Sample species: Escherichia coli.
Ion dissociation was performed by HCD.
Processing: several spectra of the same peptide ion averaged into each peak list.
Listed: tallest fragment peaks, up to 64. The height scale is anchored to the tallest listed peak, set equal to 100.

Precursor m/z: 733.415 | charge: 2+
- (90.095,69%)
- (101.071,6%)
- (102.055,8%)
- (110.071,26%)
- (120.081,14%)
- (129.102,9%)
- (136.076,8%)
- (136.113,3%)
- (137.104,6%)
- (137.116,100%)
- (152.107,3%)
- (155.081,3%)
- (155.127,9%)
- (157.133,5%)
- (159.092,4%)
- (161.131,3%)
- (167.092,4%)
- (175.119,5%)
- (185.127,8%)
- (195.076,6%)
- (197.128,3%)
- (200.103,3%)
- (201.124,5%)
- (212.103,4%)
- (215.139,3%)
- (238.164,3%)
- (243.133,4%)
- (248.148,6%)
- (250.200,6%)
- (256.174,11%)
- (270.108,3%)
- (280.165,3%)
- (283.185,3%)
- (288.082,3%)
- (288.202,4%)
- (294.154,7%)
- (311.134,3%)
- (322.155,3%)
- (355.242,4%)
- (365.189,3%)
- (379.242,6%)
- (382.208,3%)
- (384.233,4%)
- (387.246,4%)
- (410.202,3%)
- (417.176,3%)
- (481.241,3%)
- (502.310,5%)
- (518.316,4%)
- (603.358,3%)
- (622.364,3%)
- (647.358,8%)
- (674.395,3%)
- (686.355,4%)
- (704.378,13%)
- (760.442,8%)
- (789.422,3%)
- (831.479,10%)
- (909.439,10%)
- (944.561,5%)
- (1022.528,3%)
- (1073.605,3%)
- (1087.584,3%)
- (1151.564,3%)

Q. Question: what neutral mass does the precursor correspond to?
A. Result 1464.815 Da; calc: (m/z − 1.00728) × 2.

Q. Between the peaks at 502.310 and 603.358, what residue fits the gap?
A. Observed difference: 101.048. Matching residue: threonine (T). Residue mass: 101.048.

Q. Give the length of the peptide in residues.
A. Peptide length = 14 residues.

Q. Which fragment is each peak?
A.
- 155.127: y1+
- 256.174: y2+
- 355.242: y3+
- 502.310: y4+
- 603.358: y5+
- 674.395: y6+
- 789.422: y7+
- 1087.584: y11+
- 250.200: b2+
- 379.242: b3+
- 137.116: y1-H2O+
- 238.164: y2-H2O+
- 102.055: imm E
- 120.081: imm F

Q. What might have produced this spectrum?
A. LK(+8.01)EAGAVDATFVTK(+8.01), 99%

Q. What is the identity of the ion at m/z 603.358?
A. That's y5+ at m/z 603.358, in other words the last 5 residues (TFVTK), charge 1+.

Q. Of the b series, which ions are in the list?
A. b2 and b3.

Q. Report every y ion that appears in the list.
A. y1, y2, y3, y4, y5, y6, y7 and y11.

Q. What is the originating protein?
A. Multiphosphoryl transfer protein (fruB, P69811), residues 175 to 188.